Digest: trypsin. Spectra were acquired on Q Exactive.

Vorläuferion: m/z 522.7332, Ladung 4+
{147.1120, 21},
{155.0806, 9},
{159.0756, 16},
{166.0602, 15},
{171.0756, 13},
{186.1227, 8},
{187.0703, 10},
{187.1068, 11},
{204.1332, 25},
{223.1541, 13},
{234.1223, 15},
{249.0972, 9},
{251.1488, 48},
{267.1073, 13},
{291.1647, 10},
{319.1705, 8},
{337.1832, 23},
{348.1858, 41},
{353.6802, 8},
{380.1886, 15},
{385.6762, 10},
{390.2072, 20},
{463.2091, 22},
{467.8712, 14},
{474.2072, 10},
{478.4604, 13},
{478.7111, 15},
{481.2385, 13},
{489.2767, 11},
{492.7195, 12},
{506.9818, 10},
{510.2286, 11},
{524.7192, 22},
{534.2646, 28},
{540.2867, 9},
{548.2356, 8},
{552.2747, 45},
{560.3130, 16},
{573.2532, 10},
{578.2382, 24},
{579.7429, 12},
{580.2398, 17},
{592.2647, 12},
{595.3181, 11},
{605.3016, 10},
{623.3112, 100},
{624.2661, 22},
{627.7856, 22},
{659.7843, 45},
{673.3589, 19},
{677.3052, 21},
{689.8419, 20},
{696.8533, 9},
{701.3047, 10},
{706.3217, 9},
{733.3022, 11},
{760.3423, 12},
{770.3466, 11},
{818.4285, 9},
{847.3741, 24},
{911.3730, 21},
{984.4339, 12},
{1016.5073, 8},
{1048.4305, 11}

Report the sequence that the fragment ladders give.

The 4+ precursor at m/z 522.7332 corresponds to a neutral mass of 2086.904 Da.

y ladder, read from the C-terminal end, beginning with water plus a proton (19.018):
y1 147.1120: +128.0942 = K
y2 204.1332: +57.0212 = G
y3 291.1647: +87.0315 = S
y4 348.1858: +57.0211 = G
y5 463.2091: +115.0233 = D
y6 578.2382: +115.0291 = D
y7 677.3052: +99.0670 = V
y9 911.3730: +234.0678 = perhaps M(+15.99) + S (order unknown)
y10 1048.4305: +137.0575 = H
Interval from the last y ion to the full peptide (MH+): 1039.48 = an unresolved gap

The b ladder begins at 1.007 (a proton) and is read from the N-terminus:
b2 251.1488: +250.1415 = perhaps H + L/I (order unknown)
b3 380.1886: +129.0398 = E
b4 481.2385: +101.0499 = T
b5 552.2747: +71.0362 = A
b6 623.3112: +71.0365 = A
b7 770.3466: +147.0354 = M(+15.99)

From b 770.3466, y 1048.4305 and the neutral mass: 270.14 = perhaps N + R (order unknown)

Sequence with mass gaps: (250.1415 Da)ETAAM[Oxidation](270.14 Da)H(234.0678 Da)VDDGSGK.

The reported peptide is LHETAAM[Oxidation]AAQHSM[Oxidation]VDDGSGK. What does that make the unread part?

- LH: calculated 250.143, observed 250.1415
- AAQ: calculated 270.133, observed 270.14
- SM[Oxidation]: calculated 234.067, observed 234.0678
The whole peptide comes to 2086.905 Da, against 2086.904 measured.

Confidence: 0.99
Fragment matches:
- y(1), 147.1120
- y(2)-H2O, 186.1227
- y(2)-NH3, 187.1068
- y(2), 204.1332
- a(2), 223.1541
- internal HE-H2O, 249.0972
- b(2), 251.1488
- internal HE, 267.1073
- y(3), 291.1647
- y(4), 348.1858
- b(3), 380.1886
- b(7)++, 385.6762
- y(5), 463.2091
- b(4), 481.2385
- y(10)-CH4SO++, 492.7195
- y(10)++, 524.7192
- b(5)-H2O, 534.2646
- b(5), 552.2747
- y(6), 578.2382
- y(11)-H2O++, 579.7429
- y(11)-NH3++, 580.2398
- y(12)-CH4SO++, 592.2647
- a(6), 595.3181
- b(6)-H2O, 605.3016
- b(6), 623.3112
- y(12)++, 624.2661
- y(13)-CH4SO++, 627.7856
- y(13)++, 659.7843
- y(7), 677.3052
- y(14)-CH4SO++, 701.3047
- y(14)++, 733.3022
- y(8)-CH4SO, 760.3423
- b(7), 770.3466
- y(9)-CH4SO, 847.3741
- y(9), 911.3730
- y(10)-CH4SO, 984.4339
- y(10), 1048.4305